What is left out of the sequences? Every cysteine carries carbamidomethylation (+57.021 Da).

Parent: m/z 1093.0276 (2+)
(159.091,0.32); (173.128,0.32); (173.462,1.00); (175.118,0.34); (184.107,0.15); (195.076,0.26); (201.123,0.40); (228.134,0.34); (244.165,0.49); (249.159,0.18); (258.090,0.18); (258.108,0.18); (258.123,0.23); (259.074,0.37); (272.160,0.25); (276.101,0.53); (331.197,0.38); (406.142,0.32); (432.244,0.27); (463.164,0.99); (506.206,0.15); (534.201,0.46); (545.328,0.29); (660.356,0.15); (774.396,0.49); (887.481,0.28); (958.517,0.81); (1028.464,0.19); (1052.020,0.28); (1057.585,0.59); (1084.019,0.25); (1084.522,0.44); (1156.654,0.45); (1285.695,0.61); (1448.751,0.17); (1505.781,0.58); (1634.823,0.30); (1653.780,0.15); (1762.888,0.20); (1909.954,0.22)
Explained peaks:
mz,ion
244.165,y2 +PK
331.197,y3 +S
432.244,y4 +T
545.328,y5 +L
660.356,y6 +D
774.396,y7 +N
887.481,y8 +I
958.517,y9 +A
1057.585,y10 +V
1156.654,y11 +V
1285.695,y12 +E
1448.751,y13 +Y
1505.781,y14 +G
1634.823,y15 +E
1762.888,y17 +GA
1909.954,y18 +F
276.101,b2 +QM(ox)
258.090,b2-H2O
259.074,b2-NH3
406.142,b3-NH3
463.164,b4-NH3
534.201,b5-NH3
1084.019,prec-H2O++
228.134,IN internal
258.108,GAE internal
1084.522,prec-H2O++ M+1
Peptide call: QM(ox)FGAEGYEVVAINDLTSPK
Confidence: very strong
Other possibilities: -
Modifications: oxidation on M2
Elemental formula: C96H149N23O33S
Calculated monoisotopic mass: 2184.0409 Da
Precursor mass error: -0.1 ppm
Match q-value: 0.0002
Observed mass: 2184.041 Da

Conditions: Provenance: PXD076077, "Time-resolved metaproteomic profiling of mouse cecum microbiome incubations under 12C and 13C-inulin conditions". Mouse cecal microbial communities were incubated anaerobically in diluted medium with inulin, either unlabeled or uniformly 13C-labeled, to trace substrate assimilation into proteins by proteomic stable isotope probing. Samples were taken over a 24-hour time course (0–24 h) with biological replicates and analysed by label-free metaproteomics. Enzyme: trypsin. Instrument: Orbitrap Fusion (fragmentation by HCD).